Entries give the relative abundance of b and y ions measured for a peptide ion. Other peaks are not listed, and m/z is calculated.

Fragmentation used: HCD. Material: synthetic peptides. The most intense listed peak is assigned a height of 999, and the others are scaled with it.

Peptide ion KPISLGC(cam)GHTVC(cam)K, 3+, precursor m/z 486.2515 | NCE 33
147.113 (704) "y1"
307.143 (766) "y2"
322.663 (201) "y5^2+"
406.212 (157) "y3"
475.747 (565) "b9^2+"
507.260 (309) "y4"
516.242 (226) "y9^2+"
559.758 (544) "y10^2+"
644.318 (209) "y5"
655.821 (158) "b12^2+"
664.826 (370) "y12^2+"
701.340 (438) "y6"
918.392 (810) "y8"
1031.476 (299) "y9"
1118.508 (999) "y10"

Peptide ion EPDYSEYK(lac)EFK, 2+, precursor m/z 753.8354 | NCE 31
147.113 (999) "y1"
227.103 (226) "b2"
294.181 (283) "y2"
342.130 (227) "b3"
423.224 (354) "y3"
458.227 (348) "y6^2+"
583.274 (59) "y8^2+"
623.340 (204) "y4"
680.783 (126) "b10^2+"
786.403 (616) "y5"
915.446 (244) "y6"
1002.478 (964) "y7"
1165.541 (17) "y8"
1213.490 (12) "b9"
1280.568 (231) "y9"
1377.621 (81) "y10"

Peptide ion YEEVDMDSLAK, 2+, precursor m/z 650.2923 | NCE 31
147.113 (999) "y1"
218.150 (331) "y2"
293.113 (724) "b2"
331.234 (210) "y3"
418.266 (267) "y4"
422.156 (282) "b3"
439.718 (41) "y8^2+"
533.293 (98) "y5"
664.333 (209) "y6"
779.360 (351) "y7"
878.429 (223) "y8"
882.319 (41) "b7"
1007.471 (539) "y9"
1136.514 (79) "y10"
1153.472 (39) "b10"

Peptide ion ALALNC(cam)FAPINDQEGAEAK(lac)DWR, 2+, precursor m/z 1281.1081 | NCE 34
175.119 (174) "y1"
185.128 (307) "b2"
256.166 (341) "b3"
361.198 (999) "y2"
369.250 (41) "b4"
476.225 (109) "y3"
483.293 (75) "b5"
676.341 (73) "y4"
747.378 (210) "y5"
850.897 (30) "y14^2+"
876.421 (99) "y6"
947.458 (46) "y7"
1004.480 (295) "y8"
1133.522 (116) "y9"
1261.581 (284) "y10"
1376.608 (79) "y11"
1490.651 (164) "y12"
1603.735 (63) "y13"
1700.787 (749) "y14"
1771.825 (195) "y15"
1918.893 (71) "y16"

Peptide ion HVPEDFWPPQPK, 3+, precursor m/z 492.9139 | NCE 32
147.113 (513) "y1"
235.142 (18) "y4^2+"
237.135 (452) "b2"
244.166 (292) "y2"
283.668 (238) "y5^2+"
372.224 (7) "y3"
469.277 (178) "y4"
566.330 (999) "y5"
578.257 (258) "b5"
725.325 (443) "b6"
752.409 (35) "y6"
911.405 (108) "b7"

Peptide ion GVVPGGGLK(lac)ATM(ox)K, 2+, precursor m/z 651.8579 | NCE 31
147.113 (165) "y1"
157.097 (250) "b2"
256.166 (113) "b3"
294.148 (16) "y2"
353.218 (5) "b4"
390.220 (19) "y6^2+"
395.196 (34) "y3"
410.240 (2) "b5"
418.731 (11) "y7^2+"
466.233 (80) "y4"
467.261 (3) "b6"
475.752 (10) "y9^2+"
524.279 (999) "y10^2+"
524.283 (999) "b7"
573.813 (59) "y11^2+"
637.367 (5) "b8"
666.349 (41) "y5"
779.433 (22) "y6"
836.455 (34) "y7"
837.483 (38) "b9"
893.476 (92) "y8"
950.498 (194) "y9"
1047.550 (335) "y10"
1146.619 (4) "y11"

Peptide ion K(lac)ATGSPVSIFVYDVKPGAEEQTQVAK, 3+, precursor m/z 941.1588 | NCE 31
147.113 (211) "y1"
159.113 (10) "y3^2+"
187.108 (89) "b3^2+"
218.150 (153) "y2"
259.134 (13) "b5^2+"
272.160 (999) "b2"
317.218 (111) "y3"
373.208 (665) "b3"
430.230 (105) "b4"
445.277 (35) "y4"
457.253 (67) "b9^2+"
502.256 (19) "y9^2+"
517.262 (331) "b5"
530.787 (54) "b10^2+"
579.293 (112) "y11^2+"
614.314 (61) "b6"
643.341 (220) "y12^2+"
661.853 (12) "b12^2+"
674.383 (88) "y6"
692.875 (22) "y13^2+"
719.367 (12) "b13^2+"
803.426 (56) "y7"
831.920 (47) "y15^2+"
881.455 (39) "y16^2+"
913.499 (243) "b9"
932.468 (71) "y8"
954.989 (136) "y17^2+"
1011.531 (59) "y18^2+"
1055.047 (169) "y19^2+"
1060.527 (66) "y10"
1104.581 (19) "y20^2+"
1153.107 (367) "y21^2+"
1157.580 (904) "y11"
1189.100 (65) "b22^2+"
1196.623 (59) "y22^2+"
1225.134 (134) "y23^2+"
1275.658 (268) "y24^2+"
1285.675 (166) "y12"
1311.177 (12) "y25^2+"
1384.743 (151) "y13"
1437.726 (17) "b13"
1499.770 (85) "y14"
1662.833 (112) "y15"
1761.942 (14) "b16"
1908.970 (13) "y17"

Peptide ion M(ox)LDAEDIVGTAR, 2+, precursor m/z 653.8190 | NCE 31
175.119 (999) "y1"
246.156 (55) "y2"
261.127 (379) "b2"
366.206 (54) "y7^2+"
376.154 (132) "b3"
404.225 (244) "y4"
447.191 (112) "b4"
503.294 (409) "y5"
616.378 (354) "y6"
691.260 (26) "b6"
731.405 (300) "y7"
804.344 (239) "b7"
860.447 (163) "y8"
903.413 (42) "b8"
931.484 (333) "y9"
1046.511 (479) "y10"

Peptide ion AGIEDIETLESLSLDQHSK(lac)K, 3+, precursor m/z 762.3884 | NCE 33
129.066 (186) "b2"
147.113 (652) "y1"
242.150 (740) "b3"
347.229 (289) "y2"
371.193 (312) "b4"
571.320 (387) "y4"
814.405 (401) "y6"
927.489 (282) "y7"
1014.521 (999) "y8"
1022.508 (358) "y17^2+"
1127.605 (295) "y9"
1214.638 (792) "y10"
1343.680 (618) "y11"

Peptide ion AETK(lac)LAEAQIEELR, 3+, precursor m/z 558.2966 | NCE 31
175.119 (809) "y1"
201.087 (341) "b2"
288.203 (250) "y2"
302.135 (74) "b3"
308.171 (64) "b5^2+"
343.690 (45) "b6^2+"
394.219 (49) "y6^2+"
417.246 (276) "y3"
429.738 (77) "y7^2+"
443.729 (21) "b8^2+"
494.259 (84) "y8^2+"
546.288 (999) "y4"
615.335 (279) "b5"
659.372 (843) "y5"
686.372 (227) "b6"
686.378 (227) "y11^2+"
736.901 (46) "y12^2+"
787.431 (378) "y6"
801.423 (41) "y13^2+"
815.415 (198) "b7"
858.468 (100) "y7"
886.452 (97) "b8"
987.511 (32) "y8"
1014.510 (24) "b9"
1171.632 (24) "y10"

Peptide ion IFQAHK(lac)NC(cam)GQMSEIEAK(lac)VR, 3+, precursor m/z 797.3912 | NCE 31
175.119 (85) "y1"
261.160 (36) "b2"
274.187 (22) "y2"
389.218 (25) "b3"
394.237 (5) "y6^2+"
456.240 (6) "b7^2+"
474.303 (26) "y3"
545.341 (48) "y4"
564.766 (4) "b9^2+"
628.796 (4) "b10^2+"
674.383 (97) "y5"
787.467 (46) "y6"
797.430 (999) "b6"
858.895 (1) "b14^2+"
911.473 (13) "b7"
916.510 (34) "y7"
1003.542 (77) "y8"
1058.993 (1) "b17^2+"
1128.526 (9) "b9"
1134.582 (40) "y9"
1139.041 (2) "y18^2+"
1319.662 (2) "y11"
1916.863 (2) "b16"

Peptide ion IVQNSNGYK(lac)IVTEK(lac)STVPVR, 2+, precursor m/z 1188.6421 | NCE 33
175.119 (658) "y1"
213.160 (230) "b2"
371.240 (659) "y3"
455.261 (291) "b4"
858.504 (407) "y7"
987.547 (273) "y8"
1003.526 (567) "b17^2+"
1088.595 (602) "y9"
1187.663 (999) "y10"
1300.747 (388) "y11"